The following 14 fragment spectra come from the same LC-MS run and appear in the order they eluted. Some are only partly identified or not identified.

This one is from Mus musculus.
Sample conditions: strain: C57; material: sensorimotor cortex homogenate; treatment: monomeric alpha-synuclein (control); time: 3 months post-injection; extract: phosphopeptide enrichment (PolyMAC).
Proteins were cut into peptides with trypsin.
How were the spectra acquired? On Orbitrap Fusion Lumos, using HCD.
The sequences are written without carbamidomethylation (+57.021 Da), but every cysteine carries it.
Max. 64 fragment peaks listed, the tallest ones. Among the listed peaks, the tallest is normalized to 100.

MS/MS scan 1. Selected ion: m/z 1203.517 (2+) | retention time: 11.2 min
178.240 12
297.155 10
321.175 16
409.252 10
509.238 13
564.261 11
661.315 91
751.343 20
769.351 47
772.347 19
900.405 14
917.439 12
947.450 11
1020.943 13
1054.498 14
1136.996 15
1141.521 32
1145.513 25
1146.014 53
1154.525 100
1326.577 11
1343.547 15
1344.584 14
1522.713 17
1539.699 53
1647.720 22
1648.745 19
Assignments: y3 at 321.175, y5 at 564.261, y6 at 661.315, y8 at 917.439, y9 at 1054.498, y10 at 1141.521, y14 at 1539.699, y7-17 at 772.347, y8-17 at 900.405, b3-18 at 297.155, b7-98 at 769.351, b15-98 at 1647.720, prec-98(2+) at 1154.525
Match: GKES[Phospho]QEQPVSDSHQQPNESSK (confidence 0.90)
Chemical formula: C93H149N30O43P
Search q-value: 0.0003
Order taken from the database: G1-Q7, P8-D11, N17-E18, S19-K21

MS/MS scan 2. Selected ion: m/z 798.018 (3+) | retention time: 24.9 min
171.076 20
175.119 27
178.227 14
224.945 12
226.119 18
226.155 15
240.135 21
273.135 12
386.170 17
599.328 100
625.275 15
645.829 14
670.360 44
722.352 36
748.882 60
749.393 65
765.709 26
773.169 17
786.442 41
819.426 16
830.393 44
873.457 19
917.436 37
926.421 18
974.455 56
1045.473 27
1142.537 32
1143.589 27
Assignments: y1 at 175.119, y7 at 599.328, y8 at 670.360, y9 at 830.393, y10 at 917.436, y11 at 974.455, y12 at 1045.473, y13 at 1142.537, b2-18 at 171.076, b5-98 at 386.170, b9-98 at 722.352, int. GPA at 226.119, int. PAA at 240.135
Match: STAGS[Phospho]PPAAAGSGTGPAGSCAPAAGAGR (confidence 0.50); else S[Phospho]TAGSPPAAAGSGTGPAGSCAPAAGAGR (confidence 0.25); else ST[Phospho]AGSPPAAAGSGTGPAGSCAPAAGAGR (confidence 0.10)
The doubt is over which residue is modified.

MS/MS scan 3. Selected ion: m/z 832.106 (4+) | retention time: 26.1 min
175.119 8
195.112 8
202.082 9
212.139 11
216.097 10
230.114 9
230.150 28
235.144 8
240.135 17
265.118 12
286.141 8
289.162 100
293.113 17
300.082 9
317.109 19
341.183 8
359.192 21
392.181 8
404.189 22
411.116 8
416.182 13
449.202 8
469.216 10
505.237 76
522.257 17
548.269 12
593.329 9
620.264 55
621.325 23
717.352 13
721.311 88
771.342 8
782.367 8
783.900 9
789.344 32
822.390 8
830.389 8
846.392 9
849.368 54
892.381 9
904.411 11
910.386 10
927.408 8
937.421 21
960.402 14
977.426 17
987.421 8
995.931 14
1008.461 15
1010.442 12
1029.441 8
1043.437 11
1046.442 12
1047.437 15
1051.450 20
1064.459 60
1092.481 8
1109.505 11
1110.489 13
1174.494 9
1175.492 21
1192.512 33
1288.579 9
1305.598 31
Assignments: y1 at 175.119, y3 at 289.162, y4 at 404.189, y5 at 505.237, y6 at 620.264, y7 at 721.311, y8 at 849.368, y9 at 977.426, y10 at 1064.459, y11 at 1192.512, y12 at 1305.598, y13(2+) at 717.352, y15(2+) at 846.392, b2 at 230.150, b3 at 359.192, b4 at 522.257, b5 at 621.325, b7 at 822.390, b8 at 937.421, b8(2+) at 469.216, b9 at 1008.461, b10 at 1109.505, y8-18(2+) at 416.182, y9-17 at 960.402, y10-18 at 1046.442, y10-17 at 1047.437, y11-18 at 1174.494, y11-17 at 1175.492, y12-17 at 1288.579, y18-98(2+) at 995.931, y20-98(2+) at 1110.489, b2-18 at 212.139, b3-18 at 341.183, b10-17 at 1092.481, a5 at 593.329, int. SN at 202.082, int. QS at 216.097, int. TQ at 230.114, int. EY-28 at 265.118, int. EY at 293.113, int. SND at 317.109, int. EYV at 392.181
Match: TKEYVSNDATQS[Phospho]DDEEKLQSQQTDTDGGR (confidence 0.99)
Chemical formula: C129H206N39O62P
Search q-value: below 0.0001
Order taken from the database: T1-K2, S6-N7, Q11-D14

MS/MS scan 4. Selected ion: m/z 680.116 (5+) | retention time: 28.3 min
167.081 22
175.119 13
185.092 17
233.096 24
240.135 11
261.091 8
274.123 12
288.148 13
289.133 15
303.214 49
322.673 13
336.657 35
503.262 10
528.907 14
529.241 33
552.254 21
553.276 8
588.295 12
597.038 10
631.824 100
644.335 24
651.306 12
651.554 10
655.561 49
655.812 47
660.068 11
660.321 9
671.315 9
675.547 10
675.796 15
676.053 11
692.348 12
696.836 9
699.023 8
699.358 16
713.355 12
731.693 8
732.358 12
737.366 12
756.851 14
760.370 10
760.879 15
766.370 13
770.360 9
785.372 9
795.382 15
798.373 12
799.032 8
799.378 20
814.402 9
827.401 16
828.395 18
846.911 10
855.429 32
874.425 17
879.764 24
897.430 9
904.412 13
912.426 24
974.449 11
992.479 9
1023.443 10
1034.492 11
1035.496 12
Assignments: y1 at 175.119, y2 at 303.214, y5 at 644.335, y5(2+) at 322.673, y15(2+) at 904.412, y21(3+) at 799.032, y25(3+) at 912.426, b2 at 261.091, b15(2+) at 795.382, y6-98 at 713.355, y7-98 at 827.401, y15-98(2+) at 855.429, b7-18 at 798.373, b8-18 at 897.430, b19-17(2+) at 992.479, a2 at 233.096
Match: EMLCKPGVSSDGAEKPSVKEENVNS[Phospho]PEDKR (confidence 0.90)
Chemical formula: C136H227N40O55PS2
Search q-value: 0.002
Order taken from the database: E1-M2, L3-K5, P6-S9, S10-K15, P16-S25, P26-D28

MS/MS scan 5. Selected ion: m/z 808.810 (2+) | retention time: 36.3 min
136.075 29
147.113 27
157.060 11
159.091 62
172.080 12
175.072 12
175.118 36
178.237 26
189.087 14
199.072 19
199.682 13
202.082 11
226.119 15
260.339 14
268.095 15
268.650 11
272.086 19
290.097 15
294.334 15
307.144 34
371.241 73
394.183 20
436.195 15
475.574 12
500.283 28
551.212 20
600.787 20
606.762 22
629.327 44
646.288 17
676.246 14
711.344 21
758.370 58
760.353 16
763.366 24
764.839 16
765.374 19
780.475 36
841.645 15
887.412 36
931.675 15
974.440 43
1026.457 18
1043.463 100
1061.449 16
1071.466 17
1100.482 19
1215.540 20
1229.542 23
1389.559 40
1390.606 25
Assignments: y1 at 175.118, y3 at 371.241, y4 at 500.283, y5 at 629.327, y6 at 758.370, y7 at 887.412, y8 at 974.440, b2 at 175.072, b3 at 290.097, y9-98 at 1043.463, y10-98 at 1229.542, b2-18 at 157.060, b3-18 at 272.086, imm. W at 159.091
Match: SSDWS[Phospho]SEEEEPVR (confidence 0.98)
Chemical formula: C63H94N17O31P
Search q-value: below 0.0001
Order taken from the database: W4-S5, P11-V12

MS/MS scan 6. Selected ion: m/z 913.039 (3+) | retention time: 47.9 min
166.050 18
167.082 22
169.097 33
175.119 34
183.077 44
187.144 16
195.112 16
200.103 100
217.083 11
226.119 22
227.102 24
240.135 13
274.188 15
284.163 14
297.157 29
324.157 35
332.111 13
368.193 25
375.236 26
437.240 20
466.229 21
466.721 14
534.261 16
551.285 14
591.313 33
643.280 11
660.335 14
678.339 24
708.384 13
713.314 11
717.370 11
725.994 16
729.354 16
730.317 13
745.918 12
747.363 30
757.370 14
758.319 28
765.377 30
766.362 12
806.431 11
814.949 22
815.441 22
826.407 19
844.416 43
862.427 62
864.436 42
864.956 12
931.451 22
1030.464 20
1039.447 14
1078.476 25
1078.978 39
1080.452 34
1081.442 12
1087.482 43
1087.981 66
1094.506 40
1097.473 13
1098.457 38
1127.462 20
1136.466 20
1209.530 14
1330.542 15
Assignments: y1 at 175.119, y2 at 274.188, y3 at 375.236, y5 at 591.313, y6 at 678.339, y7 at 765.377, y8 at 862.427, b2 at 200.103, b3 at 297.157, b4 at 368.193, y6-18 at 660.335, y7-18 at 747.363, y8-18 at 844.416, y9-98 at 931.451, y9-98(2+) at 466.229, y10-98 at 1094.506, y11-98 at 1209.530, y13-98(2+) at 713.314, y20-98(2+) at 1136.466, b2-17 at 183.077, int. PA at 169.097, int. PP at 195.112, int. ES at 217.083, int. QP at 226.119, int. PE at 227.102, int. PPE at 324.157, int. SED at 332.111, int. PPEL at 437.240, int. PPELN at 551.285
Match: AQPAPPELNS[Phospho]ESEDYS[Phospho]PSSSETVR (confidence 0.75); else AQPAPPELNSES[Phospho]EDYS[Phospho]PSSSETVR (confidence 0.25)
The doubt is over which residue is modified.

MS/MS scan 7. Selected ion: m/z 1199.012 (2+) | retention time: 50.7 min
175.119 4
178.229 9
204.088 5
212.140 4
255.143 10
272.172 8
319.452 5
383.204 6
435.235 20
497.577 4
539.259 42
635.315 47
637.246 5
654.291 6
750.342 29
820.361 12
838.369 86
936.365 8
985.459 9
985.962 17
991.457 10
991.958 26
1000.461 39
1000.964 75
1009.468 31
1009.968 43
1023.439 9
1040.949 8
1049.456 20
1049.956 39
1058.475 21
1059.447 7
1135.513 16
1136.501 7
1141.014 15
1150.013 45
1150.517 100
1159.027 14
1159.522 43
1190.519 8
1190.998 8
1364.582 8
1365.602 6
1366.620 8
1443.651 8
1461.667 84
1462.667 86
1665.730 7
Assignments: y1 at 175.119, y2 at 272.172, y3 at 435.235, y5 at 635.315, y6 at 750.342, y9 at 1023.439, y13 at 1461.667, y18(2+) at 1049.456, y2-17 at 255.143, y13-18 at 1443.651, y18-98(2+) at 1000.461, b8-98 at 838.369, prec-98(2+) at 1150.013, int. PER at 383.204, y18-98(2+) iso1 at 1000.964, y18(2+) iso1 at 1049.956, prec-98(2+) iso1 at 1150.517, y13 iso1 at 1462.667
Match: SPDPERSS[Phospho]PPMLSADDAEYPR (confidence 0.85)
Chemical formula: C97H150N27O40PS
Order taken from the database: S1-D3, P4-S8, P9-L12, S13-D15, A17-E18

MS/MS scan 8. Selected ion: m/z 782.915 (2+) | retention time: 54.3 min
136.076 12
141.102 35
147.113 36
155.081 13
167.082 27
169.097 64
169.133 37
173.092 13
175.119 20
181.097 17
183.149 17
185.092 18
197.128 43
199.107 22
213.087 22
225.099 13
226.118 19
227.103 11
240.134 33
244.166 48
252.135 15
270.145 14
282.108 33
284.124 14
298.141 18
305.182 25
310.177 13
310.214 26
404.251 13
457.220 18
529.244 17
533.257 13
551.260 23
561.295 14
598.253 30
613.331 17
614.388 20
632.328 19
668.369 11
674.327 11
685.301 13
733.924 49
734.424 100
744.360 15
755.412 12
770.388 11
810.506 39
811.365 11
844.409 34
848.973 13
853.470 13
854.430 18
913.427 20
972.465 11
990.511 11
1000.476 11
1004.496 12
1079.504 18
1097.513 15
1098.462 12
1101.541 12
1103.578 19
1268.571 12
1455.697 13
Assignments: y1 at 147.113, y3 at 305.182, y4 at 404.251, y6 at 614.388, y8 at 810.506, b2-98 at 169.097, b5-98 at 529.244, prec-98(2+) at 733.924
Match: S[Phospho]VSCLKPVPIVGTK (confidence 0.98)
Chemical formula: C66H118N17O22PS
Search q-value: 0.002
Order taken from the database: S1-K6, P7-V8, P9-I10, G12-T13

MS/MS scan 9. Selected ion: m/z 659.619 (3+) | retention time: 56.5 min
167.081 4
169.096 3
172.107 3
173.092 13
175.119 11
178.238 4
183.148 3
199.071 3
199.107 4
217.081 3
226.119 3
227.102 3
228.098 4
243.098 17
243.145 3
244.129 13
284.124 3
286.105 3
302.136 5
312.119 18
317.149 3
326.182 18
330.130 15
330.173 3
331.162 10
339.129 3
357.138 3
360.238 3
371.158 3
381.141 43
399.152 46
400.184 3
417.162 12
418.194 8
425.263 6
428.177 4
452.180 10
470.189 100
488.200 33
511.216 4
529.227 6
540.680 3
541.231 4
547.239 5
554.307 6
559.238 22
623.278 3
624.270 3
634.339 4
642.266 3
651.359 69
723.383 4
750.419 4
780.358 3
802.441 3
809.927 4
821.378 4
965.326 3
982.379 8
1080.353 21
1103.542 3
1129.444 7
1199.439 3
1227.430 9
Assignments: y1 at 175.119, y3 at 425.263, y4 at 554.307, y5 at 651.359, y5(2+) at 326.182, y6 at 750.419, b8 at 965.326, b9 at 1080.353, b9(2+) at 540.680, b10 at 1227.430, y5-17 at 634.339, b6-98 at 623.278, b9-98 at 982.379, b10-98 at 1129.444
Match: S[Phospho]SIHSEEDDFVPELHR (confidence 0.60); else SSIHS[Phospho]EEDDFVPELHR (confidence 0.20); else SS[Phospho]IHSEEDDFVPELHR (confidence 0.15)
The doubt is over which residue is modified.

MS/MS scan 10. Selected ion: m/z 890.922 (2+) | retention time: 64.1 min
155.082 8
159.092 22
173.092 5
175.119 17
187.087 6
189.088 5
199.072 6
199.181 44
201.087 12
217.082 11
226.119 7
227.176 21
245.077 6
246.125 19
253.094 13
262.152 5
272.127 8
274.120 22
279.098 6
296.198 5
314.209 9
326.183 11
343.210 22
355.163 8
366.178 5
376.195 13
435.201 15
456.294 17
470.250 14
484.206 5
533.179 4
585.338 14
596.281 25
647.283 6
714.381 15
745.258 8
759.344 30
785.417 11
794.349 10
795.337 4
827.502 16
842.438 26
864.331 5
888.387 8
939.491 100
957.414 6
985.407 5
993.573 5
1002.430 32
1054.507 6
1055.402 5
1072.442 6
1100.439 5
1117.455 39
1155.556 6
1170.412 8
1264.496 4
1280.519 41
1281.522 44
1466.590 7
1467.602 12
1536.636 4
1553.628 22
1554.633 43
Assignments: y1 at 175.119, y2 at 262.152, y7 at 827.502, b2 at 201.087, b3 at 272.127, a2 at 173.092
Match: AEAEAEATT[Phospho]PIELISR (confidence 0.60); else AEAEAEAT[Phospho]TPIELISR (confidence 0.30)
The doubt is over which residue is modified.
Probable co-eluting peptide: LISWYDNEYGYSNR, 2+, precursor 890.41. Ions: b2 at 227.176, b3 at 314.209, y3 at 376.195, y5 at 596.281, y6 at 759.344, y7 at 888.387, y8 at 1002.430, y9 at 1117.455, y10 at 1280.519, y12 at 1553.628

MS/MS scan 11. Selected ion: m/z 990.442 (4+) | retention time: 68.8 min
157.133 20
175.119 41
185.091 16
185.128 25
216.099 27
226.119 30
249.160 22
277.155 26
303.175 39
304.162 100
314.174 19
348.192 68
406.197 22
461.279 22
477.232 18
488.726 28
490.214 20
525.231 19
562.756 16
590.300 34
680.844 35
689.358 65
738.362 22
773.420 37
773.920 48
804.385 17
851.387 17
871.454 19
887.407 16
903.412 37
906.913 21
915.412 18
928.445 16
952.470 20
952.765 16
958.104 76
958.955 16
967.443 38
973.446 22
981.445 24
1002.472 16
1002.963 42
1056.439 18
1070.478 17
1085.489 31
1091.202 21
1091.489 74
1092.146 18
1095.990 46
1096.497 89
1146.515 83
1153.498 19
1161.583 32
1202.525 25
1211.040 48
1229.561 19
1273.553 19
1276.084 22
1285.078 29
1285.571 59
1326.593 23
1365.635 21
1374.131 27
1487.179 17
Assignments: y1 at 175.119, y2 at 303.175, y6 at 689.358, y7 at 804.385, y12(2+) at 680.844, y13(2+) at 738.362, y16(2+) at 903.412, y17(2+) at 967.443, y18(2+) at 1002.963, y20(2+) at 1095.990, y21(2+) at 1146.515, y22(2+) at 1211.040, y25(2+) at 1374.131, b2 at 185.128, b3 at 348.192, b4 at 461.279, y15-17(2+) at 851.387, y22-17(2+) at 1202.525, b9-18 at 928.445, a2 at 157.133, int. YLE at 406.197, y20(2+) iso1 at 1096.497
Match: ALYLEPSDGVS[Phospho]PTQETGEAQSQDDERSALDVASEQR (confidence 0.50); else ALYLEPS[Phospho]DGVSPTQETGEAQSQDDERSALDVASEQR (confidence 0.40)
The doubt is over which residue is modified.

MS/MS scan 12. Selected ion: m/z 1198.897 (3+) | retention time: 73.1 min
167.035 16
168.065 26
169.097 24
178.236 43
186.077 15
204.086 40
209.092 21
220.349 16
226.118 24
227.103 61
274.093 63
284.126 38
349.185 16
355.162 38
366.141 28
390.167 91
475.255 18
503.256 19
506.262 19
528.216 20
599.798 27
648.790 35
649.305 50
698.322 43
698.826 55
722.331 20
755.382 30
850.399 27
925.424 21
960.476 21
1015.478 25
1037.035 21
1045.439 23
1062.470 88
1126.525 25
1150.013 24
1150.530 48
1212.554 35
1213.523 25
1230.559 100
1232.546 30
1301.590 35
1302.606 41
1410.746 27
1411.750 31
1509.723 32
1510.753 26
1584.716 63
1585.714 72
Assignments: y5 at 506.262, y7 at 722.331, y8 at 850.399, y10 at 1062.470, y12 at 1230.559, y13 at 1301.590, y16 at 1584.716, b10(2+) at 528.216, b12(2+) at 648.790, b13(2+) at 698.322, y10-17 at 1045.439, y12-18 at 1212.554, y12-17 at 1213.523, b12-98(2+) at 599.798, b14-98 at 1410.746, int. PAD at 284.126, int. PADA at 355.162, int. PEY at 390.167, b13(2+) iso1 at 698.826, b14-98 iso1 at 1411.750, y16 iso1 at 1585.714
Match: SLHTAS[Phospho]PSHGIQVLPEYLPADAPAPDQTDSSGQK (confidence 0.45); else S[Phospho]LHTASPSHGIQVLPEYLPADAPAPDQTDSSGQK (confidence 0.35); else SLHT[Phospho]ASPSHGIQVLPEYLPADAPAPDQTDSSGQK (confidence 0.05)
The doubt is over which residue is modified.

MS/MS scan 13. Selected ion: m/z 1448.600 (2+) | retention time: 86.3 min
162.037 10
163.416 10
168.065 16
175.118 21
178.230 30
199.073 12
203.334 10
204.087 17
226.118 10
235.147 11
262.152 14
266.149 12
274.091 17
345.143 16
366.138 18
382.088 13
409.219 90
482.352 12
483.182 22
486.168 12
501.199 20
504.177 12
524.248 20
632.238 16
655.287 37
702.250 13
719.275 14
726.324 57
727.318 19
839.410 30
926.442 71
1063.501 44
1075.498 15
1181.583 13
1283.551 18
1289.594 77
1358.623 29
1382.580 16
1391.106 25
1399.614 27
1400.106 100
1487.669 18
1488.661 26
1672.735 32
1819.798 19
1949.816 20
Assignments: y1 at 175.118, y2 at 262.152, y3 at 409.219, y4 at 524.248, y5 at 655.287, y6 at 726.324, y7 at 839.410, y8 at 926.442, y9 at 1063.501, y11 at 1289.594, b3 at 345.143, y12-98 at 1358.623, y13-98 at 1487.669, y15-98 at 1672.735, y16-98 at 1819.798, b2-18 at 199.073, b5-18 at 501.199, b6-18 at 632.238, b7-18 at 719.275, prec-98(2+) at 1399.614, y13-98 iso1 at 1488.661
Match: SEQSSMSIEFGQES[Phospho]PEHSLAMDFSR (confidence 0.99)
Chemical formula: C117H179N32O48PS2
Order taken from the database: S1-Q3, S4-S14, P15-E16

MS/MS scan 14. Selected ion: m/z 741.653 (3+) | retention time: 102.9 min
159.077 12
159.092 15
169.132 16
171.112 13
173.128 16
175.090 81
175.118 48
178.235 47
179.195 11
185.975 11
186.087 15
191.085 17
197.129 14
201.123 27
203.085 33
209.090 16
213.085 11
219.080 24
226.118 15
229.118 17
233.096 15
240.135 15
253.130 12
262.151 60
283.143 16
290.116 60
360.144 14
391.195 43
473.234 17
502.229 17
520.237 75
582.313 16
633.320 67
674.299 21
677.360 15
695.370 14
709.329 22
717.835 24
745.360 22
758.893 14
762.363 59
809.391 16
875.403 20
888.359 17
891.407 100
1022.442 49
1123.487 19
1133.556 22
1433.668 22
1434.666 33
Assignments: y1 at 175.118, y2 at 262.151, y3 at 391.195, y4 at 520.237, y5 at 633.320, y6 at 762.363, y7 at 891.407, y8 at 1022.442, y9 at 1123.487, b2 at 203.085, b3 at 290.116, y4-18 at 502.229, y12-18 at 1433.668, y12-17(2+) at 717.835, b7-98 at 674.299, a2 at 175.090, int. MS-28 at 191.085, int. MS at 219.080, int. TM at 233.096, y12-18 iso1 at 1434.666
Match: AMSMAS[Phospho]ILTNTMEELEESR (confidence 0.70); else AMSMASILT[Phospho]NTMEELEESR (confidence 0.25)
The doubt is over which residue is modified.